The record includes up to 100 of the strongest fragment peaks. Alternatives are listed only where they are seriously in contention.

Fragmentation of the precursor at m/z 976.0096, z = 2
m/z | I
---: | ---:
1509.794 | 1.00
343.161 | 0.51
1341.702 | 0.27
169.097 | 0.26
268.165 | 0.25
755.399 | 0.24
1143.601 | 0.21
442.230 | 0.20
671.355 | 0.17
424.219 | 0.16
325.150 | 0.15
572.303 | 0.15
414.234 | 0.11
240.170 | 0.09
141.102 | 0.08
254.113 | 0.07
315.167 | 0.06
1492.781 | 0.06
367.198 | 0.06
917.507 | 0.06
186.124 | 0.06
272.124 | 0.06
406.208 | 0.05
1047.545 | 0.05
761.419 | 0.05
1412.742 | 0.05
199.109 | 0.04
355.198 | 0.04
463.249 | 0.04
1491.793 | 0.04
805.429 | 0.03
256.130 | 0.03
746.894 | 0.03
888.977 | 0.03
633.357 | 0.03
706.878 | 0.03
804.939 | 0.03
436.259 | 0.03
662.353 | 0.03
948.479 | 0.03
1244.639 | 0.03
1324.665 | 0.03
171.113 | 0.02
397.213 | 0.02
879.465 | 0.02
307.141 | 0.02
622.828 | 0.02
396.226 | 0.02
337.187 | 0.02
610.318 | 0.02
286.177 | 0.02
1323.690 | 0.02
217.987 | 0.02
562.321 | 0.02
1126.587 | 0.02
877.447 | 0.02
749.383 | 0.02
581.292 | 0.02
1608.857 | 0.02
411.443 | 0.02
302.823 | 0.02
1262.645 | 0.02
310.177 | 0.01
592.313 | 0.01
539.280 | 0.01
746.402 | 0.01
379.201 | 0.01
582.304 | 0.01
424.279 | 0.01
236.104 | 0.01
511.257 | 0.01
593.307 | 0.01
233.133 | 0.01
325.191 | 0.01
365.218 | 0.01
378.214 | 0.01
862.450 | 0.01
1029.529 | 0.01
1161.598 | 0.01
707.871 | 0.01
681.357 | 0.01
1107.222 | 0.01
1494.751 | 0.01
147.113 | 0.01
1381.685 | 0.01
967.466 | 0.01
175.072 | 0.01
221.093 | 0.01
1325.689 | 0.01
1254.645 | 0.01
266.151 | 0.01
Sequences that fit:
- SSPAVPAPTPEGVQAVNTTK, probability 0.99
Mods: none | Chemical formula: C84H139N23O30 | Theoretical neutral mass: 1950.0058 Da | Mass error: -0.6 ppm | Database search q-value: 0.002 | Protein match: Treacle protein (Tcof1, O08784) | Location: 852-871 | Observed mass: 1950.005 Da | Peptide ends: one end was not made by the enzyme | Stretches of unproven order: P10-E11, G12-V13, N17-T19
Peak identities:
147.113	y1
463.249	y4
562.321	y5
633.357	y6
761.419	y7
917.507	y9
1143.601	y11
572.303	y11^2
1244.639	y12
622.828	y12^2
1341.702	y13
671.355	y13^2
1412.742	y14
706.878	y14^2
1509.794	y15
755.399	y15^2
1608.857	y16
804.939	y16^2
888.977	y18^2
175.072	b2
272.124	b3
343.161	b4
442.230	b5
539.280	b6
610.318	b7
1029.529	y10-NH3
1323.690	y13-H2O
1324.665	y13-NH3
662.353	y13-H2O^2
1491.793	y15-H2O
746.402	y15-H2O^2
746.894	y15-NH3^2
254.113	b3-H2O
325.150	b4-H2O
424.219	b5-H2O
592.313	b7-H2O
315.167	a4
414.234	a5
141.102	PA-CO internal
169.097	PA internal
171.113	AV internal
199.109	PT internal
256.130	SPA internal
266.151	PAP internal
268.165	PAV internal
355.198	SPAV internal
365.218	PAVP internal
367.198	PAPT internal
436.259	PAVPA internal
581.292	PTPEGV internal

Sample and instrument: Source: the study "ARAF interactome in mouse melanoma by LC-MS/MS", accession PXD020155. Organism of origin: Mus musculus. Recorded for this sample: strain: NRAS-mutated mouse melanoma cells; material: cultured melanoma cells; medium: HAM F-12 with 10% fetal bovine serum; extract: anti-ARAF immunoprecipitation, on-bead tryptic digest. Proteins were subjected to digestion with trypsin. Spectra from Q Exactive HF-X, fragmentation method HCD.